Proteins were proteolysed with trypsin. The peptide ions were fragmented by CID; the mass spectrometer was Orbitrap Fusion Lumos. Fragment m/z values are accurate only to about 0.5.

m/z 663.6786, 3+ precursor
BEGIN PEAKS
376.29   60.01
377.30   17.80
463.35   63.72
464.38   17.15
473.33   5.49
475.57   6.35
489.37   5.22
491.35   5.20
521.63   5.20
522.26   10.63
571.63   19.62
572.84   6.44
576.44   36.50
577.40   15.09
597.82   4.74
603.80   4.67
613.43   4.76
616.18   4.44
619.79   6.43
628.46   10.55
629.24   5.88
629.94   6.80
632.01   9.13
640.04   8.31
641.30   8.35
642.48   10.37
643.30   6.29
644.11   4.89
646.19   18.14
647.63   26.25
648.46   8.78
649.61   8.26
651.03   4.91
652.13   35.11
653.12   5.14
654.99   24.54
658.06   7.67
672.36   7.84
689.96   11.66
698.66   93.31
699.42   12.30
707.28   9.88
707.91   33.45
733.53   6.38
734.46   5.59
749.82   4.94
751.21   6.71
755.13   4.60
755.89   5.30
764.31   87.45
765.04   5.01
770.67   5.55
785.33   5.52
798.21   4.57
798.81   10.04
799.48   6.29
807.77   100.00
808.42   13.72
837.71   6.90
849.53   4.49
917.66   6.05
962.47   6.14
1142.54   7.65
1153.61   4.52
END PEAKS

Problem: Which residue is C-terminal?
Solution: The residue is lysine (K).

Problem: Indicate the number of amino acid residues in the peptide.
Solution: It has 13 residues.

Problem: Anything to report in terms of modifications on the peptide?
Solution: Yes: a TMT 6/10/11-plex tag on the N-terminus, carbamidomethylation on C1 and a TMT 6/10/11-plex tag on K13.

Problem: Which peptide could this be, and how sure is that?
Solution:
1) (tmt)-C(cam)YTMQEVNSALSK(tmt) 99%

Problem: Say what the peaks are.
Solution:
376.29,y1
377.30,y1 M+1
463.35,y2
464.38,y2 M+1
571.63,b7^2+
576.44,y3
577.40,y3 M+1
628.46,b8^2+
647.63,y4
648.46,y4 M+1
698.66,b10-H2O^2+
707.28,b10^2+
764.31,b11^2+
785.33,b4
807.77,b12^2+